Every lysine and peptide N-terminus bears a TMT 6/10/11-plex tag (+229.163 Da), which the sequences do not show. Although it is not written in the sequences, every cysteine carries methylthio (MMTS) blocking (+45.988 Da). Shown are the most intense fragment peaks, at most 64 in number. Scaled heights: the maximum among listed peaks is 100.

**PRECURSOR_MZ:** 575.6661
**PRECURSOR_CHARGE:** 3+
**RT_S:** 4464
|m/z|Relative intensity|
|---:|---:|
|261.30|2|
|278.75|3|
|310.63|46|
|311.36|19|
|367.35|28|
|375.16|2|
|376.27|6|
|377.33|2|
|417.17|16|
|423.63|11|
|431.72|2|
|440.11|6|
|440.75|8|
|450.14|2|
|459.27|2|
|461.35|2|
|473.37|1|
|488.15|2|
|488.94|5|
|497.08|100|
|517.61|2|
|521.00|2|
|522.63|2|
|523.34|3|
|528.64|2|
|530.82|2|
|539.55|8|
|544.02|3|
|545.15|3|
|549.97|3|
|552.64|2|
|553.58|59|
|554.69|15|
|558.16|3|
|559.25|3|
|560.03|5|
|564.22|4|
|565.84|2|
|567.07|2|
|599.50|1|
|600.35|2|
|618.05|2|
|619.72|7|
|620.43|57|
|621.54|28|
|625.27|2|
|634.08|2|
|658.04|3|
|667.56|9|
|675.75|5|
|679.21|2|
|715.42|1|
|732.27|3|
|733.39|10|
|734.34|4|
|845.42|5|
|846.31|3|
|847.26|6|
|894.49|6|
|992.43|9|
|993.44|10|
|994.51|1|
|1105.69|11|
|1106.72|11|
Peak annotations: 310.63 -> y3 2+ | 367.35 -> y4 2+ | 376.27 -> y1 | 423.63 -> b5 2+ | 440.75 -> y5 2+ | 497.08 -> b6 2+ or y6 2+ | 523.34 -> y2 | 553.58 -> b7 2+ | 620.43 -> y3 | 621.54 -> y3 13C | 732.27 -> b4 | 733.39 -> y4 | 734.34 -> y4 13C | 845.42 -> b5 | 846.31 -> b5 13C | 992.43 -> b6 | 993.44 -> y6 | 994.51 -> y6 13C | 1105.69 -> b7
Sequence: QFINLM(ox)LPM(ox)K, probability 99%
Modified residues: oxidation on M6 and oxidation on M9
Chemical formula: C73[13C]8H135N15[15N]2O19S2
Calculated monoisotopic mass: 1723.9771 Da
Share of listed intensity explained: 69%
Protein match: DNA-dependent protein kinase catalytic subunit (PRKDC, P78527)
Position in protein: 3966-3975
Taxon: Homo sapiens
Observed mass: 1723.976 Da
Residues the ladder does not order: Q1-N4

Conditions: The sample under study is from Homo sapiens. Protease used: trypsin. Data were collected with CID fragmentation on Orbitrap Fusion. The fragment scans are low resolution (about ±0.5 m/z).